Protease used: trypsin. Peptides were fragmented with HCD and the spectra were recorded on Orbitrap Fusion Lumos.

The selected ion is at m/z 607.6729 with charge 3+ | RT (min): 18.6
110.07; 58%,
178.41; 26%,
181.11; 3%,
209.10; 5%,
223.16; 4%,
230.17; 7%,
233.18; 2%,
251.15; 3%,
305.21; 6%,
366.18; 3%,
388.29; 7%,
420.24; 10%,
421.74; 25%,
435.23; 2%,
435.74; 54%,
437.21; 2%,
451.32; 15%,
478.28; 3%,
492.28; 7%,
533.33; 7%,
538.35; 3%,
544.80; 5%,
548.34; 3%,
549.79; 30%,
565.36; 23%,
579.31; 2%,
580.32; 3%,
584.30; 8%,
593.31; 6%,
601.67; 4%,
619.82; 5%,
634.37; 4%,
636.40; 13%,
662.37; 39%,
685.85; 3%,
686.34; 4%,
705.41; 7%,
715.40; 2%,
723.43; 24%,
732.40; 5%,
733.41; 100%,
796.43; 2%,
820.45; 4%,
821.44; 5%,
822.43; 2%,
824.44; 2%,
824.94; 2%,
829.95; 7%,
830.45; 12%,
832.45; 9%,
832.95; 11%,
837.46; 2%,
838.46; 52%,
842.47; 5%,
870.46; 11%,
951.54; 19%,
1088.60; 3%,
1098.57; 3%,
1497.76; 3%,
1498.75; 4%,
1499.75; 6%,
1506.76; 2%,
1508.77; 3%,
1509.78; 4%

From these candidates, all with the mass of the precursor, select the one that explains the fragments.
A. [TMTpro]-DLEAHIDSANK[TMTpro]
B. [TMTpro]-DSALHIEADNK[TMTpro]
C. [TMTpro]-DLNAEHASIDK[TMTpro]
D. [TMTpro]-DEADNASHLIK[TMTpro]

Option A, [TMTpro]-DLEAHIDSANK[TMTpro].

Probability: 0.99
Peak assignments:
733.41 → b4
110.07 → H immonium
435.74 → b5++
838.46 → y5
662.37 → b3
549.79 → b7++
723.43 → y4
565.36 → y2
951.54 → y6
451.32 → y1
636.40 → y3
870.46 → b5
420.24 → b1
584.30 → b8-H2O++
492.28 → b6++
705.41 → a4
533.33 → b2
305.21 → whole tag
593.31 → b8++
821.44 → y5-NH3
619.82 → b9-H2O++
544.80 → y7++
842.47 → a5
209.10 → internal AH
601.67 → parent-H2O+++
223.16 → internal HI-CO
634.37 → a3
820.45 → y5-H2O
181.11 → internal AH-CO
366.18 → internal HID
1098.57 → b7
685.85 → b10++
1088.60 → y7
251.15 → internal HI
548.34 → y2-NH3
580.32 → y8++
437.21 → internal AHID
715.40 → b4-H2O